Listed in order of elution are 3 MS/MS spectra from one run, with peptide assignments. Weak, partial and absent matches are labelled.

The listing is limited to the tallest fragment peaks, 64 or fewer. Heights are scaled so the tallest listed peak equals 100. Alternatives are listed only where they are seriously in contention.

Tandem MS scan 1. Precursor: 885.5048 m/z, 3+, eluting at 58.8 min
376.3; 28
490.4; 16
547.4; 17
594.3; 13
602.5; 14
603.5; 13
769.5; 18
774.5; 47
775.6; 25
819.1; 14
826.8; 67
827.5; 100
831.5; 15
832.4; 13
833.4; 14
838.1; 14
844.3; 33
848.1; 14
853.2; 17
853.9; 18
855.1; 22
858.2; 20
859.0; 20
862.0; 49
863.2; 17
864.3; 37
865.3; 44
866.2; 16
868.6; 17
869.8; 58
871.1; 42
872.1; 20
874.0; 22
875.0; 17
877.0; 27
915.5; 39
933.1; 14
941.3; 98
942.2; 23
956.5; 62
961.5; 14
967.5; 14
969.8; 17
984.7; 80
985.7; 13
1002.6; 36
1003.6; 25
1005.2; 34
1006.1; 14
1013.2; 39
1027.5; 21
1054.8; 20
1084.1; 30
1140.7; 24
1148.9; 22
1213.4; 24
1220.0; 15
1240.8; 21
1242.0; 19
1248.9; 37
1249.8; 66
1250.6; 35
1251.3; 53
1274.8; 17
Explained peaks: 376.3 y1; 602.5 y3; 774.5 y5; 1002.6 y7; 969.8 y13²⁺; 1005.2 y14²⁺; 1054.8 y15²⁺; 547.4 b3; 831.5 b6; 769.5 b10²⁺; 826.8 b11²⁺; 941.3 b13²⁺; 775.6 y5+i; 1003.6 y7+i
Assignment: [TMT6plex]-STEVANGYK[TMT6plex]EDIDTALLK[TMT6plex]
Estimated probability: 0.60

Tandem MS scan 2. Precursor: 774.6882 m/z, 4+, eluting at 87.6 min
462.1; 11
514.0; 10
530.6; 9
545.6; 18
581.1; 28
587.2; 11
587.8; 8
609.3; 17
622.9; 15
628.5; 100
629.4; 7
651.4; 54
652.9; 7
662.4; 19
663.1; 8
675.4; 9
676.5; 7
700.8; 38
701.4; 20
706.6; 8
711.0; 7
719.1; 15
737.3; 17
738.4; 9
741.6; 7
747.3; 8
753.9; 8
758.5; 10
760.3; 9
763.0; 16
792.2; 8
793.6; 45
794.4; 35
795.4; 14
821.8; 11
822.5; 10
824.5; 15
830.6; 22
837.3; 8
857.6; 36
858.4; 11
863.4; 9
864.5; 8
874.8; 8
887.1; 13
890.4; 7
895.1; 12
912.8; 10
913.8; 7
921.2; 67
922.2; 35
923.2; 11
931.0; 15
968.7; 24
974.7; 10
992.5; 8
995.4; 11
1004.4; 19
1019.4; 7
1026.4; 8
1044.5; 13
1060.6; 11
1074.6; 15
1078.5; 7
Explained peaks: 628.5 y9²⁺; 830.6 y13²⁺; 887.1 y14²⁺; 968.7 y15²⁺; 1004.4 y16²⁺; 1060.6 y17²⁺; 545.6 b8²⁺; 581.1 b9²⁺; 662.4 b10²⁺; 719.1 b11²⁺; 921.2 b15²⁺; 1019.4 b17²⁺
Assignment: [TMT6plex]-RILPPGLLAYLDSSDPVPEK[TMT6plex]DADR
Estimated probability: 0.55

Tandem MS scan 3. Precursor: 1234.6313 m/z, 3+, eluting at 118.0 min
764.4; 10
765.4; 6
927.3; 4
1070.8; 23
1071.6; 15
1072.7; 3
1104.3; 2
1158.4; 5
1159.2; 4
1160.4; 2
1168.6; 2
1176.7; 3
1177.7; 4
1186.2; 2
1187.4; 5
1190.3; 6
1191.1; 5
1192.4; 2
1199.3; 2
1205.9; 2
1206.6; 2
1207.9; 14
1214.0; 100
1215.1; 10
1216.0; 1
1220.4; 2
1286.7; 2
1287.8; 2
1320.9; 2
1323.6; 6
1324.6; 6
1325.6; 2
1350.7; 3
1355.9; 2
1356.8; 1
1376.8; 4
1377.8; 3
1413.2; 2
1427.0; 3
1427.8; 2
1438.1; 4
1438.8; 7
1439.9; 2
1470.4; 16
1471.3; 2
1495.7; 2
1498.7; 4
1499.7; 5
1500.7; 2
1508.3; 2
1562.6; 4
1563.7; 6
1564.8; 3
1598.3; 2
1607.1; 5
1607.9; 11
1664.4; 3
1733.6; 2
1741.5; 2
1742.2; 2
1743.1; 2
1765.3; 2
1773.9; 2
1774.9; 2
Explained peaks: 764.4 y7; 1323.6 y12; 1438.8 y13; 927.3 y15²⁺; 1070.8 y18²⁺; 1376.8 y23²⁺; 1607.1 y27²⁺; 1350.7 b9; 1562.6 b11; 1190.3 b17²⁺; 1355.9 b20²⁺; 765.4 y7+i; 1324.6 y12+i; 1439.9 y13+i
Assignment: [TMT6plex]-M[Oxidation]LPTYVC[Nethylmaleimide]ATPDGTEK[TMT6plex]GDFLALDLGGTNFR
Estimated probability: 0.90
PTMs: a TMT 6/10/11-plex tag on the N-terminus, oxidation on M1, N-ethylmaleimide on C7 and a TMT 6/10/11-plex tag on K15
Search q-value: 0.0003
Protein: Hexokinase-2 (Hk2, O08528)
Organism: Mus musculus
Order not shown by the fragments: M1-L2, P3-V6, C7-T9, P10-D11, G12-E14, K15-G16, F18-A20, L21-D22, L23-R29

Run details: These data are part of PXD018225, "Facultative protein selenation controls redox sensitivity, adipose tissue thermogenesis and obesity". Organism: Mus musculus. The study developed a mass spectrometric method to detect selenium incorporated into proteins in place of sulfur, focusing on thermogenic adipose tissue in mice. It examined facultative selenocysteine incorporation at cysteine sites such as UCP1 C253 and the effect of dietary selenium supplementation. The proteins had been digested by trypsin. Fragmentation was carried out by CID, with LTQ Orbitrap Velos as the instrument. Fragment m/z values are accurate only to about 0.5.